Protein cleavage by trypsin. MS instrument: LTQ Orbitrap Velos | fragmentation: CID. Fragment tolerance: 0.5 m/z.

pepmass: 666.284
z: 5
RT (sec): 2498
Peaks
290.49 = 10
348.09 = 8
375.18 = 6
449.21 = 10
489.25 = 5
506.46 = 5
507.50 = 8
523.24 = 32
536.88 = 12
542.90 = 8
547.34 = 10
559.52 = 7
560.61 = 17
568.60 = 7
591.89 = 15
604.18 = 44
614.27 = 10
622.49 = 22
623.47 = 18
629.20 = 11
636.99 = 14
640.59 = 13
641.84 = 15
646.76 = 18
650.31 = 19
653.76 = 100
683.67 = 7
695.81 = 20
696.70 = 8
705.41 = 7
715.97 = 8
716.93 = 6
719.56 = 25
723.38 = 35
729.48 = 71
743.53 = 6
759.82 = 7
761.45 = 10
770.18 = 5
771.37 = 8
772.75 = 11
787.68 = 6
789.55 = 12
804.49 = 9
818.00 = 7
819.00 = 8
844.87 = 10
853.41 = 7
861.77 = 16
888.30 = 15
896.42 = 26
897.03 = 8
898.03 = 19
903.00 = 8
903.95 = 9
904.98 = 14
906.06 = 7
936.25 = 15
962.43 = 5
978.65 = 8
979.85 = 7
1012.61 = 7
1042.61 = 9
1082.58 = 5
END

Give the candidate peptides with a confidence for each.
RGHNDGEDSLTHTDVSSFQTMDQM[Oxidation]VSNM[Oxidation]R
Posterior probability: 0.90
Alternatives: RGHNDGEDSLTHTDVSSFQTM[Oxidation]DQMVSNM[Oxidation]R, 0.05
The doubt is over which residue is modified.

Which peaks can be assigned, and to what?
449.21 = y7++, 523.24 = y4, 591.89 = b11++, 622.49 = y5, 729.48 = b20+++, 818.00 = b15++, 861.77 = b16++, 897.03 = y15++, 898.03 = y23+++, 903.00 = b24+++, 904.98 = b17++, 978.65 = b18++, 1012.61 = y8, 1042.61 = b19++

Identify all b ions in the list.
b11, b15, b16, b17, b18, b19, b20 and b24.

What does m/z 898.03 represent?
For m/z 898.03, the assignment is y23+++: the last 23 residues (EDSLTHTDVSSFQTMDQMVSNMR), charge 3+.

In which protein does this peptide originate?
Myeloid leukemia factor 1 (MLF1, P58340), residues 55 to 83.